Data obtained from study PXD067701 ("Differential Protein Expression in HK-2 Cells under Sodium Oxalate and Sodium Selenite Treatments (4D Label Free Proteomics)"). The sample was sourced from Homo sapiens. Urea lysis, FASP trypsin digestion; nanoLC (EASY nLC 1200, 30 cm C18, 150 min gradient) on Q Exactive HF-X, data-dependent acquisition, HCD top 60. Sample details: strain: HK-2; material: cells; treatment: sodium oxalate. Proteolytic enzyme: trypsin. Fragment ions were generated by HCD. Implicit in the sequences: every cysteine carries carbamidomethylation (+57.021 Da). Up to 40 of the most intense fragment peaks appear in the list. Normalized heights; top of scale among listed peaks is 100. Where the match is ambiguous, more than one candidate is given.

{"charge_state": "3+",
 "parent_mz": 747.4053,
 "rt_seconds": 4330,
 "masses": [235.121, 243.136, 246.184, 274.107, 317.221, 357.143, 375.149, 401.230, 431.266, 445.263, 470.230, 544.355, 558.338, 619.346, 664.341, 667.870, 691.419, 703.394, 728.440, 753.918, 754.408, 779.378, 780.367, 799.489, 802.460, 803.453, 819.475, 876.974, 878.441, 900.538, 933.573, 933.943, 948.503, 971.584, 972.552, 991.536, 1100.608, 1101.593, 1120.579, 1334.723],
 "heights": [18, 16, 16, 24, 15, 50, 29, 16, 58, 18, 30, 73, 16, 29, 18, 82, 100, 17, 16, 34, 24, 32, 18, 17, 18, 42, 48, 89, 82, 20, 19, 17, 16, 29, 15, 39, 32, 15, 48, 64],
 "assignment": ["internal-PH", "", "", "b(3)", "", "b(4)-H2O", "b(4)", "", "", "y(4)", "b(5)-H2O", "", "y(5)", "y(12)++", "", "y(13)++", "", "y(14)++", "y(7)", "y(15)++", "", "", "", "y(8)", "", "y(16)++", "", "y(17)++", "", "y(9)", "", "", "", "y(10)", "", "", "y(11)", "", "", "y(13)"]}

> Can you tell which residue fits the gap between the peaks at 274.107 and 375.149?
They sit 101.042 apart, and that matches threonine (T) (residue mass 101.048).

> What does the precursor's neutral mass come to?
2239.194 Da, obtained as 3 × (m/z − 1.00728).

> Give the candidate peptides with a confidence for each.
SGETIFVTAPHEATAGIIGVNR [near certain, 99%]

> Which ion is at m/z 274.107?
m/z 274.107 represents b(3), namely the first 3 residues (SGE), charge 1+.

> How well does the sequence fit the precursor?
Error in ppm: +15.3 (calculated m/z 747.3938).

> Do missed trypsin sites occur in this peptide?
None.

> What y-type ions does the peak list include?
y4, y5, y7, y8, y9, y10, y11, y12, y13, y14, y15, y16 and y17.